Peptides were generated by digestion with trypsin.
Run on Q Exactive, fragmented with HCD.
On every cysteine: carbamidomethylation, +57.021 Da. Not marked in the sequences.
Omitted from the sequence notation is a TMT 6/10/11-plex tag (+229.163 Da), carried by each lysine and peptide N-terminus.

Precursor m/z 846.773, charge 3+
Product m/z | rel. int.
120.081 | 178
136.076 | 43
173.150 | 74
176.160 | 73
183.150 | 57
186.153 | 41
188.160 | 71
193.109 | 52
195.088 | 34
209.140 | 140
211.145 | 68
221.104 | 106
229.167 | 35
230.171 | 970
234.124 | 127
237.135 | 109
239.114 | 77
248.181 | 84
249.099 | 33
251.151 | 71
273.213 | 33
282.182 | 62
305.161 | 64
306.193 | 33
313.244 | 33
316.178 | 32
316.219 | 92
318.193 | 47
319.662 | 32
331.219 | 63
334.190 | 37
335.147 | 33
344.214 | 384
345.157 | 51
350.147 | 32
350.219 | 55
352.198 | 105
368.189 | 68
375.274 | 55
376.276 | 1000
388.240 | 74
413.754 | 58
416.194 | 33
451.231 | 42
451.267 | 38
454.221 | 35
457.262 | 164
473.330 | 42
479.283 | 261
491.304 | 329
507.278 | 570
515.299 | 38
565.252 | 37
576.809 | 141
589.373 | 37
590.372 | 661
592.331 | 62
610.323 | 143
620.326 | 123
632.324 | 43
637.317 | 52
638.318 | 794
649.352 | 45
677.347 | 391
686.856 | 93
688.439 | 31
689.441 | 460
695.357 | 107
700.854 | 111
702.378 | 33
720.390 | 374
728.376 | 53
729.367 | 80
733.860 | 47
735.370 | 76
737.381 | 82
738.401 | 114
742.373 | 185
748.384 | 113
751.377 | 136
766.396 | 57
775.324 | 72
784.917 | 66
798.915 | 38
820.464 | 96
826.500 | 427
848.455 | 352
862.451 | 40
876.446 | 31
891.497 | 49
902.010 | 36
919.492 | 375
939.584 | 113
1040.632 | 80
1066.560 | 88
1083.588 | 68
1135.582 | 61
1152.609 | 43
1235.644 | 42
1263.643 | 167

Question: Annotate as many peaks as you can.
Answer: 376.276 [y1] | 491.304 [y2] | 590.372 [y3] | 689.441 [y4] | 826.500 [y5] | 413.754 [y5^2] | 939.584 [y6] | 1040.632 [y7] | 344.214 [b1] | 507.278 [b2] | 638.318 [b3] | 735.370 [b4] | 848.455 [b5] | 919.492 [b6] | 1066.560 [b7] | 902.010 [y14-H3PO4^2] | 1135.582 [b8-H3PO4] | 1263.643 [b9-H3PO4] | 700.854 [b10-H3PO4^2] | 751.377 [b11-H3PO4^2] | 876.446 [b13-H3PO4^2] | 316.219 [a1] | 479.283 [a2] | 610.323 [a3] | 820.464 [a5] | 891.497 [a6] | 183.150 [internal PL-CO] | 209.140 [internal HV-CO] | 211.145 [internal PL] | 221.104 [internal HT-H2O] | 237.135 [internal HV] | 239.114 [internal HT] | 251.151 [internal IH] | 282.182 [internal PLA] | 334.190 [internal HTI-H2O] | 350.219 [internal IHV] | 352.198 [internal HTI] | 451.231 [internal HVVD] | 451.267 [internal TIHV] | 120.081 [F immonium] | 136.076 [Y immonium] | 230.171 [intact tag]

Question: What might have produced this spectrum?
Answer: NYMPLAFS[Phospho]QHTIHVVDK
Estimated confidence: very strong, 99%

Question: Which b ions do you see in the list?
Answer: b1, b2, b3, b4, b5, b6 and b7.

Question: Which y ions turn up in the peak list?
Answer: y1, y2, y3, y4, y5, y6 and y7.

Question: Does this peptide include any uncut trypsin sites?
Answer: No missed cleavages.